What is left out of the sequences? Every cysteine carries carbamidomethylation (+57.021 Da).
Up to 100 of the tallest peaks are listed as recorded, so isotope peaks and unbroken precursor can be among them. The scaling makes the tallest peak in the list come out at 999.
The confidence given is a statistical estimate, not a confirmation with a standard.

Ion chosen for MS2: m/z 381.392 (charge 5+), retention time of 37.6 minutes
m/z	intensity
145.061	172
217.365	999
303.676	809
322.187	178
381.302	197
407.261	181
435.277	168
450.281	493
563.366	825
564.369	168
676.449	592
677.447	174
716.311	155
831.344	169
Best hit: SGDDDERESVHLIFRK
Probability: 90%
Next best: -
Formula: C80H127N25O29
Calculated mass: 1901.9232 Da
Share of listed intensity explained: 49%
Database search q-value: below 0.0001
Protein match: MFS transporter (IGS65_006205, A0AAX1K0G0)
Species: Streptococcus mutans
Neutral mass: 1901.924 Da
Peak annotations:
m/z 145.06: b2
m/z 407.26: y6^2
m/z 450.28: y3
m/z 563.37: y4
m/z 564.37: y4 iso1
m/z 676.45: y5
m/z 677.45: y5 iso1

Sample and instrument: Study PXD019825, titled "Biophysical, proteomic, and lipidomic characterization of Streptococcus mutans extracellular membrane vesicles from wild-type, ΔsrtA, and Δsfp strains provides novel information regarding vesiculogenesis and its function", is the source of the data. The sample was taken from Streptococcus mutans serotype C. Experimental condition: material: cytoplasmic membrane; medium: Terleckyj defined medium; genotype: wild type. Enzyme used for proteolysis: trypsin. The measurements were made on Q Exactive HF.